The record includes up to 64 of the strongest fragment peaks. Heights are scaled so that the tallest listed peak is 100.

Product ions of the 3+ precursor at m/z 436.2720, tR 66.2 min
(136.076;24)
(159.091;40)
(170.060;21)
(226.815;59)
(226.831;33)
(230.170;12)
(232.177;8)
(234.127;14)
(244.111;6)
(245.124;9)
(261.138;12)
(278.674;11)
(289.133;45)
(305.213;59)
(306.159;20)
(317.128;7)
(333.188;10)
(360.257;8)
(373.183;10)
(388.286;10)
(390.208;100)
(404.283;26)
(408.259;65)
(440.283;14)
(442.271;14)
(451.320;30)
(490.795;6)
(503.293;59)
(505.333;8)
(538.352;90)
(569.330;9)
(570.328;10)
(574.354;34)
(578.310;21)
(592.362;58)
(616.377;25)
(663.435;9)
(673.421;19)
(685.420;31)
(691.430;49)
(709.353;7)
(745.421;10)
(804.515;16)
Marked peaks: 245.124 [y2-NH3] | 305.213 [intact tag] | 333.188 [y3] | 373.183 [y4-NH3] | 390.208 [y4] | 404.283 [b1] | 503.293 [y5] | 505.333 [b2] | 574.354 [b3-H2O] | 592.362 [b3] | 616.377 [y6] | 663.435 [a4] | 673.421 [b4-H2O] | 691.430 [b4] | 804.515 [b5]
Plausible peptides:
1. (tmtpro)-VTSVLIGASR (99%)
Elemental formula: C51[13C]7H104N14[15N]2O17; Precursor mass error: +0.1 ppm; Matched intensity: 43%; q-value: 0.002; Neutral mass: 1305.794 Da; Stretches of unproven order: A8-R10

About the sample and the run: The protein sample was treated with trypsin for digestion. Which instrument? Orbitrap Fusion Lumos.